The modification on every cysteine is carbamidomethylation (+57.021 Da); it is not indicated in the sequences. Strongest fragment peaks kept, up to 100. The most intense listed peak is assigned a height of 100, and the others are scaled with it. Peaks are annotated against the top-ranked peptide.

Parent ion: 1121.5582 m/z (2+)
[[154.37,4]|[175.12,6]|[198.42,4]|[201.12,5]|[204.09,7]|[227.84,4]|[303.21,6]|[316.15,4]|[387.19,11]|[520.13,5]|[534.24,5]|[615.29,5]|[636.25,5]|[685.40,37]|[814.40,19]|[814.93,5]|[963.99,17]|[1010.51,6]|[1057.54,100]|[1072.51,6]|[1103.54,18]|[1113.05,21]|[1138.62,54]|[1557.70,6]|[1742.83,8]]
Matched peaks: b2 (201.12); y2 (303.21); b3 (316.15); b4 (387.19); b6 (615.29); y6 (685.40); y15^2 (814.40); y18^2 (963.99); p-17^2 (1113.05); y10 (1138.62); b15 (1557.70); y16 (1742.83)
ID: VTDAIDCGSGKPEQVPLGDRK, good
Mass error: -1.8 ppm; Cleavages seen: 8 of 20; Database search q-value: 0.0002; Protein: Cation-transporting P-type ATPase N-terminal domain-containing protein (PHATRDRAFT_23629, B7GCD8); Stretches of unproven order: V1-T2, C7-K11, P12-V15, P16-D19, R20-K21

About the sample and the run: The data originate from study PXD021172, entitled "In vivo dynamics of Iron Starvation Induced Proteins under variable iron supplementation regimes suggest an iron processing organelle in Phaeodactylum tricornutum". The specimen is from Phaeodactylum tricornutum. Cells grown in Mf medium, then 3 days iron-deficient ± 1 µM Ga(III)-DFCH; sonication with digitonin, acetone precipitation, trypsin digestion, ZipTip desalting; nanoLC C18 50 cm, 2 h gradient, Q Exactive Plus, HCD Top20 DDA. Conditions of this sample: material: cells. The digest was prepared with trypsin. Recorded on Q Exactive Plus.